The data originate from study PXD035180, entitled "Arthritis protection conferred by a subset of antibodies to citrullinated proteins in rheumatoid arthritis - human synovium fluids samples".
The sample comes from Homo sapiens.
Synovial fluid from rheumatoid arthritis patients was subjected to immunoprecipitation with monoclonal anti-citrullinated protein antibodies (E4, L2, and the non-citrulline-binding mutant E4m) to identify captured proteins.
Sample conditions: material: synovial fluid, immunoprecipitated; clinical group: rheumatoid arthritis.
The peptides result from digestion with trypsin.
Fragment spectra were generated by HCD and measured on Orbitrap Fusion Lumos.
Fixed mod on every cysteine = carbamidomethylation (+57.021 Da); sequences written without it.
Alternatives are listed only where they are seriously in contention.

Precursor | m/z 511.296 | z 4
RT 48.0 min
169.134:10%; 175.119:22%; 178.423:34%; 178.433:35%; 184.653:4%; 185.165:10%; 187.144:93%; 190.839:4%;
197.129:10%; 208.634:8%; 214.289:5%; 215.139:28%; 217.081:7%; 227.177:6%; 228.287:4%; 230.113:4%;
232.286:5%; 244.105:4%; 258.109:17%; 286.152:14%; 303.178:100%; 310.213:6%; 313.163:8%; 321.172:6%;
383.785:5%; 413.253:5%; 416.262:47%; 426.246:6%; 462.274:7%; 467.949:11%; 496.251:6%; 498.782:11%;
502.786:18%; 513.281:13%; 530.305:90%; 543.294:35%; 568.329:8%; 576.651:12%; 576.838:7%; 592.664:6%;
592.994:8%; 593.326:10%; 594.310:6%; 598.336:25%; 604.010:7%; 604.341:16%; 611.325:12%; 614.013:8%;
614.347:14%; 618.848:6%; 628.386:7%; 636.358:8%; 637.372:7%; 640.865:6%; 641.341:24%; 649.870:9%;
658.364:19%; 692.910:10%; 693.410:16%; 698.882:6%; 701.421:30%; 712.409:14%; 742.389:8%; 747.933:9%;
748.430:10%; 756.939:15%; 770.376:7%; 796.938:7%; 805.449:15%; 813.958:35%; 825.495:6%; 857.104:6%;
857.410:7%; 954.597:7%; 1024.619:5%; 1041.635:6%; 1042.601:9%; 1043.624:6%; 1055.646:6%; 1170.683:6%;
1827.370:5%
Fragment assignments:
175.119 → y1
187.144 → a2
197.129 → b2-18
208.634 → y3^2+
215.139 → b2
217.081 → SE internal
230.113 → QE-28 internal
258.109 → QE internal
286.152 → y2-17
303.178 → y2
321.172 → y5-17^2+
416.262 → y3
462.274 → b12^3+
513.281 → y4-17
530.305 → y4
628.386 → b11^2+
641.341 → y5-17
658.364 → y5
692.910 → b12^2+
693.410 → b12^2+ iso1
747.933 → b13-18^2+
748.430 → b13-17^2+
756.939 → b13^2+
770.376 → y6-17
805.449 → b14-17^2+
813.958 → b14^2+
857.410 → y7-17
954.597 → b8
1055.646 → b9
Putative peptide: TLQELKKLTISEQNIQR (99%)
PTMs: none; Chemical formula: C88H156N26O29; Calculated monoisotopic mass: 2041.1532 Da; Share of listed intensity explained: 56%; Cleavages seen: 9 of 16; Neutral mass: 2041.155 Da; Order not fixed by the main ion series: T1-L2, Q3-L8, I10-S11